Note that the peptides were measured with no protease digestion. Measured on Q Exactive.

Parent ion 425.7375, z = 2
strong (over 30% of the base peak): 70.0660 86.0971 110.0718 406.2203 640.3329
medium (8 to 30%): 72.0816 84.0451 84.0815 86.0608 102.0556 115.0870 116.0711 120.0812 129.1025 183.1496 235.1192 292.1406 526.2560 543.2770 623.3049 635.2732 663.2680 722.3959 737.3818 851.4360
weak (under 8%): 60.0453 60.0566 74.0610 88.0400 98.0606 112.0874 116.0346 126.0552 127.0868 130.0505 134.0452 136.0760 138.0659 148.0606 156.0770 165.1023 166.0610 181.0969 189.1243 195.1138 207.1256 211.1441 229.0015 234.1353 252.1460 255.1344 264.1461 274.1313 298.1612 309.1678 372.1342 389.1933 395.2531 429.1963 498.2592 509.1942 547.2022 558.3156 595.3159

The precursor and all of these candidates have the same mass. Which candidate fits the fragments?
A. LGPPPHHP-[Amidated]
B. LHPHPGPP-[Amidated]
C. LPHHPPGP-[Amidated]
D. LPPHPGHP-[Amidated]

(D)

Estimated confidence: high
Peaks accounted for: [(70.0660, "P immonium"), (86.0971, "L/I immonium"), (110.0718, "H immonium"), (115.0870, "y1"), (183.1496, "a2"), (195.1138, "internal PP"), (207.1256, "internal PH-CO"), (211.1441, "b2"), (234.1353, "y2-H2O"), (235.1192, "internal PH"), (252.1460, "y2"), (292.1406, "internal HPG"), (309.1678, "y3"), (389.1933, "internal PHPG"), (406.2203, "y4"), (526.2560, "internal PHPGH"), (543.2770, "y5"), (623.3049, "internal PPHPGH"), (640.3329, "y6"), (737.3818, "y7")]